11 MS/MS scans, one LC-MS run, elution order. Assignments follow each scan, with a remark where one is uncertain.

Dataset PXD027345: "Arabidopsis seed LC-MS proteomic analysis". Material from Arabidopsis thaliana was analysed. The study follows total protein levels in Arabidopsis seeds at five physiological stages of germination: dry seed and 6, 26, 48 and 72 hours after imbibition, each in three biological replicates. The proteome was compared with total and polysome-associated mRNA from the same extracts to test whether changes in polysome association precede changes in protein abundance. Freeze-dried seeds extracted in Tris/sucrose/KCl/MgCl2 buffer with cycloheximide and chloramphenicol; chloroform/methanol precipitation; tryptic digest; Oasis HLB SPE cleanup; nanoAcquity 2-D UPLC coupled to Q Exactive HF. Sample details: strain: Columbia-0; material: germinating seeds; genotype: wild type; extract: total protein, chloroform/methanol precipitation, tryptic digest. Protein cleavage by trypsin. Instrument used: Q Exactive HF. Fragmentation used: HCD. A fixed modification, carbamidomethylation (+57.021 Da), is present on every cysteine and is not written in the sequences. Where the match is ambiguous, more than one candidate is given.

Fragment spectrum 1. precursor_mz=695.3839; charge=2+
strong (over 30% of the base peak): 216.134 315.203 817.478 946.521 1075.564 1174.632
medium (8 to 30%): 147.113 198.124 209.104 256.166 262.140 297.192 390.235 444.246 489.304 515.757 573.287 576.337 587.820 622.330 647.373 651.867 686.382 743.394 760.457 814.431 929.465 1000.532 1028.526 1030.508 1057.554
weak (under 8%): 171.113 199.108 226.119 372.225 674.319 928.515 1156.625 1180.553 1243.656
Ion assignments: 147.113: y1, 262.140: y2, 390.235: y3, 489.304: y4, 576.337: y5, 647.373: y6, 760.457: y7, 817.478: y8, 946.521: y9, 1075.564: y10, 1174.632: y11, 587.820: y11^2, 651.867: y12^2, 216.134: b2, 315.203: b3, 444.246: b4, 573.287: b5, 743.394: b7, 814.431: b8, 1000.532: b10, 1243.656: b12, 622.330: b12^2, 372.225: y3-H2O, 928.515: y9-H2O, 1057.554: y10-H2O, 1156.625: y11-H2O, 198.124: b2-H2O, 199.108: b2-NH3, 297.192: b3-H2O, 686.382: precursor-H2O^2, 171.113: internal GL
Candidate peptides:
1. SKVEEGLASVKDK 99%

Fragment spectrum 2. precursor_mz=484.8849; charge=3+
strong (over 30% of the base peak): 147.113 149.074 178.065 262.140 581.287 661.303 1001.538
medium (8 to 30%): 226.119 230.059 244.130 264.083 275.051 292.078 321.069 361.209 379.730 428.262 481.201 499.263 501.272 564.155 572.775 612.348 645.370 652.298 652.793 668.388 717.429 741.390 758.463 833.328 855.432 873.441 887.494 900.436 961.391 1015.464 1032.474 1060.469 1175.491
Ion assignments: 147.113: y1, 262.140: y2, 361.209: y3, 645.370: y5, 379.730: y6^2, 887.494: y7, 1001.538: y8, 501.272: y8^2, 581.287: y9^2, 661.303: y10^2, 292.078: b2, 244.130: y2-H2O, 572.775: y9-NH3^2, 652.298: y10-H2O^2, 652.793: y10-NH3^2, 264.083: a2, 321.069: internal CC, 499.263: internal RQVD, 564.155: internal CCNE
Candidate peptides:
1. MCCNELRQVDK 99%

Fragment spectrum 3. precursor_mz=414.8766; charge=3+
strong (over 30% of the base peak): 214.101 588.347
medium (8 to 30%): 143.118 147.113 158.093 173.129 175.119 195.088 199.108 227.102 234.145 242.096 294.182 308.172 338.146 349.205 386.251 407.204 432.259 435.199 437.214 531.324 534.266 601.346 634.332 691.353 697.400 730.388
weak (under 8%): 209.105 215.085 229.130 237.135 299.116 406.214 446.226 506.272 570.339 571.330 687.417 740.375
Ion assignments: 147.113: y1, 234.145: y2, 446.226: y4, 437.214: y8-NH3^2
Candidate peptides:
1. TNHPIFSPDSK 90%

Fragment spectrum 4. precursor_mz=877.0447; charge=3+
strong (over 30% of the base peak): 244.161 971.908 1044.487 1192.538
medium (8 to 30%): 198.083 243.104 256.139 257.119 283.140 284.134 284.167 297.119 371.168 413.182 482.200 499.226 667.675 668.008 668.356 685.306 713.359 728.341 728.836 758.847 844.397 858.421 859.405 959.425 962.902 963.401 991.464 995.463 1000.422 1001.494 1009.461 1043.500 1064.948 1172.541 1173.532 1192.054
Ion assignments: 284.167: y2, 713.359: y6, 844.397: y7, 959.425: y8, 297.119: b3-NH3, 1009.461: b9-NH3
Candidate peptides:
1. GQQQWRGQGQEEEEDMSENVHK 60%

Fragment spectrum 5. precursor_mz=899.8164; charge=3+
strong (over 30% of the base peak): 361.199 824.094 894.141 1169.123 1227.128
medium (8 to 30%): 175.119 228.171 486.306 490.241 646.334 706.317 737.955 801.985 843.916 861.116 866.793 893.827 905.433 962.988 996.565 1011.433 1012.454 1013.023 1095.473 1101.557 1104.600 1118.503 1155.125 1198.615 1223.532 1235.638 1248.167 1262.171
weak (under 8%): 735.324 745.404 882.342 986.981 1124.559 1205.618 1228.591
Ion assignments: 175.119: y1, 361.199: y2, 490.241: y3, 706.317: y5, 1095.473: y8, 1223.532: y9, 843.916: y13^2, 1235.638: y20^2, 824.094: y20^3, 866.793: y21^3, 228.171: b2, 737.955: b13^2, 801.985: b14^2, 996.565: b17^2, 1104.600: b19^2, 1169.123: b20^2, 1262.171: b21^2, 962.988: y15-NH3^2, 1198.615: y19-NH3^2, 1227.128: y20-NH3^2, 894.141: precursor-NH3^3
Candidate peptides:
1. VKGPFQVVRPPLRQPYESEEWR 90%

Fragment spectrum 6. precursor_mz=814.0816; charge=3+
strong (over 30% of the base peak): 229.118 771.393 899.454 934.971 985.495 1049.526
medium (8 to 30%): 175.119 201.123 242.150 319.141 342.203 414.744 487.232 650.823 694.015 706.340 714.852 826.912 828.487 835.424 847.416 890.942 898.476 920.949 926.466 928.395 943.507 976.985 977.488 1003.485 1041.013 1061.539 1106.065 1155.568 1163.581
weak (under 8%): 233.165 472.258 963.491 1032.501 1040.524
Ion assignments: 175.119: y1, 828.487: y7, 414.744: y7^2, 943.507: y8, 472.258: y8^2, 650.823: y11^2, 714.852: y12^2, 771.393: y13^2, 835.424: y14^2, 899.454: y15^2, 934.971: y16^2, 985.495: y17^2, 1049.526: y18^2, 1106.065: y19^2, 1163.581: y20^2, 229.118: b2, 342.203: b3, 1040.524: y9-H2O, 706.340: y12-NH3^2, 826.912: y14-NH3^2, 890.942: y15-NH3^2, 976.985: y17-NH3^2, 1041.013: y18-NH3^2, 201.123: a2, 242.150: internal LQ, 977.488: y17-NH3^2 iso1
Candidate peptides:
1. IDLQTAQQLQNQDDNRGNIVR isolated at M+1 90%

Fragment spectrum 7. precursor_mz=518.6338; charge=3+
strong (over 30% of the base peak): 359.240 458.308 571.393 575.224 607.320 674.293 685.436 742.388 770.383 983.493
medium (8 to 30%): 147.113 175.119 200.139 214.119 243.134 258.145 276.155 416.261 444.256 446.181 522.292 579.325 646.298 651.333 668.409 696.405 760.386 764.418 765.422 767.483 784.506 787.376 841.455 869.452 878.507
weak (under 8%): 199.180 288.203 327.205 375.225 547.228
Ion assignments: 175.119: y1, 288.203: y2, 359.240: y3, 458.308: y4, 571.393: y5, 685.436: y6, 784.506: y7, 444.256: b4, 607.320: b5, 770.383: b6, 869.452: b7, 983.493: b8, 668.409: y6-NH3, 767.483: y7-NH3, 214.119: b4-NH3^2, 416.261: a4, 579.325: a5, 742.388: a6, 841.455: a7, 327.205: internal VNL
Candidate peptides:
1. RSSLYYVNLVAIR 99%
Likely interfering peptide: RCEEVLLEFVEK [z=3] - 147.113: y1, 276.155: y2, 375.225: y3, 446.181: b3, 522.292: y4, 575.224: b4, 651.333: y5, 674.293: b5, 764.418: y6, 787.376: b6

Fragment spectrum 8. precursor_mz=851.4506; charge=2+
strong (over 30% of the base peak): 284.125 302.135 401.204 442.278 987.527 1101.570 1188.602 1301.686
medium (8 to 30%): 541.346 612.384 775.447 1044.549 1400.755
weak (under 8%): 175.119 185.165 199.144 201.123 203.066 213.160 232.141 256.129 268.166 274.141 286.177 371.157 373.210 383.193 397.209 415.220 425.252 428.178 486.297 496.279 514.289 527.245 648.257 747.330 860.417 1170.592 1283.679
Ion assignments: 175.119: y1, 232.141: y2, 442.278: y4, 541.346: y5, 612.384: y6, 775.447: y7, 987.527: y9, 1044.549: y10, 1101.570: y11, 1188.602: y12, 1301.686: y13, 1400.755: y14, 203.066: b2, 302.135: b3, 401.204: b4, 514.289: b5, 425.252: y4-NH3, 1170.592: y12-H2O, 1283.679: y13-H2O, 284.125: b3-H2O, 383.193: b4-H2O, 496.279: b5-H2O, 274.141: a3, 373.210: a4, 185.165: internal VL-CO, 199.144: internal VV, 201.123: internal LS, 213.160: internal VL, 268.166: internal AVP, 286.177: internal SVV
Candidate peptides:
1. DSVVLSGGPDYAVPLGR 99%

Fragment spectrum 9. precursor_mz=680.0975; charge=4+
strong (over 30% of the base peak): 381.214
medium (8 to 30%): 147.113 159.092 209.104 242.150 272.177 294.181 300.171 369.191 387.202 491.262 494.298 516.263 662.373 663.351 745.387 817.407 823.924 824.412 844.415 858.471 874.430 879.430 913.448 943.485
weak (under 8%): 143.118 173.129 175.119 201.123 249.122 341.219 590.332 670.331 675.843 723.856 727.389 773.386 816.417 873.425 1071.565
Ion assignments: 147.113: y1, 491.262: y4, 590.332: y5, 727.389: y6, 913.448: y8, 723.856: y12^2, 773.386: b7, 844.415: b8, 943.485: b9, 879.430: y15-NH3^2, 745.387: a7, 816.417: a8, 675.843: precursor-NH3^4, 159.092: Imm-W
Candidate peptides:
1. SAERVETAVQSLKEEFGEHVWGTK 90%

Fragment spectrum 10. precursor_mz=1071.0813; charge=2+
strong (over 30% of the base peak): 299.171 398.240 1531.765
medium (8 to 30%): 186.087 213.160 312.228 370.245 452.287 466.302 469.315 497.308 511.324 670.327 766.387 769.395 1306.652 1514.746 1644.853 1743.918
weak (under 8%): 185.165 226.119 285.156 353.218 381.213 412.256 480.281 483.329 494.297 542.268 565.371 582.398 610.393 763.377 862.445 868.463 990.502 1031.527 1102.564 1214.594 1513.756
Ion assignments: 542.268: y5, 670.327: y6, 769.395: y7, 868.463: y8, 1031.527: y9, 1102.564: y10, 1306.652: y12, 1531.765: y14, 766.387: y14^2, 1644.853: y15, 1743.918: y16, 186.087: b2, 299.171: b3, 398.240: b4, 497.308: b5, 610.393: b6, 1513.756: y14-H2O, 1514.746: y14-NH3, 381.213: b4-NH3, 480.281: b5-NH3, 370.245: a4, 469.315: a5, 582.398: a6, 185.165: internal LV-CO, 213.160: internal LV, 226.119: internal PQ, 312.228: internal LVV
Candidate peptides:
1. GQLVVIPQGFAYVVQSHGNK 99%

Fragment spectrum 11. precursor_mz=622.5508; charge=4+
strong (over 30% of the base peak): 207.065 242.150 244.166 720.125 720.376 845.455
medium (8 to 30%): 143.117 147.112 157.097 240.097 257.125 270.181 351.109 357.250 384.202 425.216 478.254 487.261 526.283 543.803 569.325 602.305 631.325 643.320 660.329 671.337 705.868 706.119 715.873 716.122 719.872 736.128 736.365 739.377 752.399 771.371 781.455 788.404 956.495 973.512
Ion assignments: 147.112: y1, 660.329: y5, 384.202: b3
Candidate peptides:
1. VFHLAGNNQQGGFGGSQQQQEQK 60%